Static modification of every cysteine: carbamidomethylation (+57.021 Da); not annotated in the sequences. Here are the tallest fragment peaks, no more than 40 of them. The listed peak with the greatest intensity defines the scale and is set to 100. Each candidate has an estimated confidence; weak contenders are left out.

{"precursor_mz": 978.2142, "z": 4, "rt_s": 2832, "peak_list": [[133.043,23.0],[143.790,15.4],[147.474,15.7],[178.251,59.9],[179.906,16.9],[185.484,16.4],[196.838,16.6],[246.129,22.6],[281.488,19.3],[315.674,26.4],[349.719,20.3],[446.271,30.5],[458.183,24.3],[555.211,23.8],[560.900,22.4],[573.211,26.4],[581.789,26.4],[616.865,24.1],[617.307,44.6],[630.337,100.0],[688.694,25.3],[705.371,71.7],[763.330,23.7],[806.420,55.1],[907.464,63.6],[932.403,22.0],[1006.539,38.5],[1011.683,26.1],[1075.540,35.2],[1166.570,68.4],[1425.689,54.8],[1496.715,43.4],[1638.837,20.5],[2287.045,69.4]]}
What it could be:
- LSTAASFSQTVSAVCLPSASDDFAAGTTCVTTGW(ox)GLTR [40%]
- something else [60%]
Precursor neutral mass: 3908.828 Da
Fragment annotation: y4 at 446.271; y6 at 705.371; y7 at 806.420; y8 at 907.464; y9 at 1006.539; y10 at 1166.570; y13 at 1425.689; y14 at 1496.715; y22 at 2287.045; y5-H2O at 630.337; y5-H2O++ at 315.674; b11-H2O at 1075.540; imm C(cam) at 133.043

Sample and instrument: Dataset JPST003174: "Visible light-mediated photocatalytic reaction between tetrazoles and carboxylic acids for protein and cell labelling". Proteins were subjected to digestion with trypsin. Fragmentation = HCD.